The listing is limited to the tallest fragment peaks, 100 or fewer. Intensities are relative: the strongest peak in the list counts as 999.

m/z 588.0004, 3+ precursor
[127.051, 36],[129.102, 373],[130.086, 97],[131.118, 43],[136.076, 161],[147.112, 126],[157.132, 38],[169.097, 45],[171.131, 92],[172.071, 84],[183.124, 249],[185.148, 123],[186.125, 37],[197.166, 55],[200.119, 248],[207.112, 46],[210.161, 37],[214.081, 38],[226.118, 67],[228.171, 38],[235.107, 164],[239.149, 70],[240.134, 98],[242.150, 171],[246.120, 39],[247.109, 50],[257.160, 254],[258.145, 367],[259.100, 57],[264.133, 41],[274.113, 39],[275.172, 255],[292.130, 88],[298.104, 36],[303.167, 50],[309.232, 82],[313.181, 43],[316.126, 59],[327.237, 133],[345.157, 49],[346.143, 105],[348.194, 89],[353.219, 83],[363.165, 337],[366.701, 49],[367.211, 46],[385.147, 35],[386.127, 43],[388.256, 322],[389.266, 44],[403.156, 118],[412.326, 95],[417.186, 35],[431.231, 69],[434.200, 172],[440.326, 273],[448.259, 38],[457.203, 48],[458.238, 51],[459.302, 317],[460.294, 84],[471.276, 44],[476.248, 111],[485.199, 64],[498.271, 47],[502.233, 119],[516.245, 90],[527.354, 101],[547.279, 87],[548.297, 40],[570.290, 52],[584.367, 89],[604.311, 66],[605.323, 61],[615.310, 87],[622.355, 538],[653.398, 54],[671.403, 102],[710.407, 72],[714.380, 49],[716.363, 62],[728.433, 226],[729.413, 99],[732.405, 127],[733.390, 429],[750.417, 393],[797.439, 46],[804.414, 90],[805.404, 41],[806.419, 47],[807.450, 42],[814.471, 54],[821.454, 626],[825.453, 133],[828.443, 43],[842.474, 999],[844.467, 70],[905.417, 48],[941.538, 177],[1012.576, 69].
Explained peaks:
129.102 → y1-H2O
130.086 → y1-NH3
136.076 → imm. Y
147.112 → y1
172.071 → internal GN
207.112 → internal YA-CO
210.161 → b2-H2O
228.171 → b2
235.107 → internal YA
242.150 → internal LQ
257.160 → y2-H2O
258.145 → y2-NH3
264.133 → internal QY-CO
275.172 → y2
292.130 → internal QY
303.167 → y5-NH3++
309.232 → b3-H2O
316.126 → internal GSGN
327.237 → b3
348.194 → internal YAL
363.165 → internal AQY
388.256 → y3
412.326 → a4
440.326 → b4
459.302 → y4
471.276 → b10++
476.248 → internal QYAL
498.271 → b11-NH3++
527.354 → b5
584.367 → b6
605.323 → y5-NH3
622.355 → y5
653.398 → b7-H2O
671.403 → b7
710.407 → b8-H2O
728.433 → b8
733.390 → y6-NH3
750.417 → y6
804.414 → y7-NH3
821.454 → y7
825.453 → b9-NH3
842.474 → b9
941.538 → b10
1012.576 → b11
Assignment: KVVISGSGNVAQYALQK (prob. 99%)
Calculated monoisotopic mass: 1760.9785 Da | Precursor error: +0.5 ppm | Bonds covered: 15 of 16 | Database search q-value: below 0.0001 | Protein: Glutamate dehydrogenase (gdhA, A0A0H2ZR49) | Order taken from the database: K1-V2

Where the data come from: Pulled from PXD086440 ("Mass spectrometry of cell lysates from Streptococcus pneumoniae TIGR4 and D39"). The study's record names Streptococcus pneumoniae TIGR4 and Streptococcus pneumoniae D39. The enzyme used for digestion was trypsin. Acquisition instrument: Q Exactive HF.